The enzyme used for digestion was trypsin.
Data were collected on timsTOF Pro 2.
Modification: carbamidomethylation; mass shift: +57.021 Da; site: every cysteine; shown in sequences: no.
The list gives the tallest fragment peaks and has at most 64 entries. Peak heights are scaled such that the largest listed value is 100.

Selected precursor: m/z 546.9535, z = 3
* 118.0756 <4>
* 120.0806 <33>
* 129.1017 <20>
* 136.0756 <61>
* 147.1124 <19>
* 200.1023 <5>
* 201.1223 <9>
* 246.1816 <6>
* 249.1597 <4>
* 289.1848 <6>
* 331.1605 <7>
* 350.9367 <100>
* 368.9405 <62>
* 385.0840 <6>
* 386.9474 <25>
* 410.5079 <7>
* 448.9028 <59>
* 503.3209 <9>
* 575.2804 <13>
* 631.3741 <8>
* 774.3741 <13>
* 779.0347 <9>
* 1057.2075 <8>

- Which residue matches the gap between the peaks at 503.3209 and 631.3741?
  They sit 128.0532 apart, and that matches glutamine (Q) (residue mass 128.0586).

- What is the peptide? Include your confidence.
  KSDPFAQYAQTIAAK [confident, 99%]

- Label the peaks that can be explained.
  136.0756 [Imm-Y]; 120.0806 [Imm-F]; 129.1017 [y1-H2O]; 147.1124 [y1]; 575.2804 [b5]; 774.3741 [b7]; 503.3209 [y5]; 201.1223 [y2-NH3]; 631.3741 [y6]; 331.1605 [b3]; 289.1848 [y3]

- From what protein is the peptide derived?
  KOW domain-containing protein (GSPATT00017281001, A0DIQ7), residues 260 to 274; number of other genes with the same peptide: 1.

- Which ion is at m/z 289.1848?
  m/z 289.1848, ion y3, the last 3 residues (AAK), charge 1+.

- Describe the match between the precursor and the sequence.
  The calculated value is m/z 546.9544, and the resulting error is -1.6 ppm.

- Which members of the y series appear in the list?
  y1, y3, y5 and y6.